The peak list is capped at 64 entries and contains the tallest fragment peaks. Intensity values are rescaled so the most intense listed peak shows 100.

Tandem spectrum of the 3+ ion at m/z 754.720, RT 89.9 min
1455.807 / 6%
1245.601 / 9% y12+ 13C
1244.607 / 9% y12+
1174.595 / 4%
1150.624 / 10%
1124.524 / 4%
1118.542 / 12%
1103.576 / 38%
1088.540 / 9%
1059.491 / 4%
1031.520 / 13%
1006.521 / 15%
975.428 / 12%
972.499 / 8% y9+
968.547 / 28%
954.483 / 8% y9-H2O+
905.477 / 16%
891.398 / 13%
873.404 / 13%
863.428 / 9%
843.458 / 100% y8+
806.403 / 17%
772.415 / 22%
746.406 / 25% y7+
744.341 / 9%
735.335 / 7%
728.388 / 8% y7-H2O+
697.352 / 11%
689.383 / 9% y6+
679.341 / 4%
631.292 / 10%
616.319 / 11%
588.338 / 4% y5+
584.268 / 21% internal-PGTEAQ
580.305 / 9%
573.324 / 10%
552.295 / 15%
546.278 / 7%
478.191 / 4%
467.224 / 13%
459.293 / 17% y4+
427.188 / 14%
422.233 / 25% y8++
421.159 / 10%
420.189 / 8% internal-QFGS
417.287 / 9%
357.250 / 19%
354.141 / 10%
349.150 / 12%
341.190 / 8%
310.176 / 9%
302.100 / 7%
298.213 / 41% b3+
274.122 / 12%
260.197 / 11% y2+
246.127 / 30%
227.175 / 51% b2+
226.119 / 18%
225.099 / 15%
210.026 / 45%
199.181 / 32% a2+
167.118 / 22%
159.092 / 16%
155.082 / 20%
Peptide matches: {"ILAFPSNQFGSQEPGTEAQIK": 0.99}
Explained intensity: 38% | Backbone bonds with an ion: 10 of 20 | Protein: phospholipid-hydroperoxide glutathione peroxidase (gpx4a, A0A1S3MM00) | Protein positions: 100-120 | Precursor neutral mass: 2261.138 Da

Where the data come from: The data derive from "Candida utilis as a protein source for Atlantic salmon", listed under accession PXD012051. The sample originates from Salmo salar. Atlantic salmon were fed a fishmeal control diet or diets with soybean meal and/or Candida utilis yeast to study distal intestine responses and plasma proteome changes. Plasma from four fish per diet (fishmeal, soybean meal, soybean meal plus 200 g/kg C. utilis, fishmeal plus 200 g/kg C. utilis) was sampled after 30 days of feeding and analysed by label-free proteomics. Experimental condition: material: blood plasma. Proteolytic enzyme: trypsin. Which instrument? Q Exactive.